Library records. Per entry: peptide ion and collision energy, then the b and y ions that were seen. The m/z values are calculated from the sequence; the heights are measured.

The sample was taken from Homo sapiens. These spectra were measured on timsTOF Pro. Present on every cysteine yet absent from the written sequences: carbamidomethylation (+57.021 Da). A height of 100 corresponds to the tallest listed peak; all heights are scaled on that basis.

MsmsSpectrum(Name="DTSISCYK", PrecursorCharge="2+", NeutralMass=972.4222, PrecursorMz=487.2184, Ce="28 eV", peaks={310.176: (100, "y2"), 557.239: (56, "y4"), 670.323: (58, "y5"), 757.355: (62, "y6"), 827.324: (48, "b7")})

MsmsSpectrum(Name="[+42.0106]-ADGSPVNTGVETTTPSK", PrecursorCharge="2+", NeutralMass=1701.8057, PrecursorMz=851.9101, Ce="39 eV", peaks={331.198: (77, "y3"), 533.293: (48, "y5"), 634.341: (49, "y6"), 763.383: (39, "y7"), 862.452: (91, "y8"), 919.473: (83, "y9"), 1372.623: (100, "b14")})

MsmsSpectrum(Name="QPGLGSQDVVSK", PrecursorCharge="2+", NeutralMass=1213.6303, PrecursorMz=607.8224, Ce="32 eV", peaks={396.224: (61, "b4"), 432.282: (56, "y4"), 547.309: (46, "y5"), 675.367: (100, "y6"), 762.399: (50, "y7"), 783.363: (45, "b8"), 819.421: (50, "y8"), 1086.579: (76, "y11")})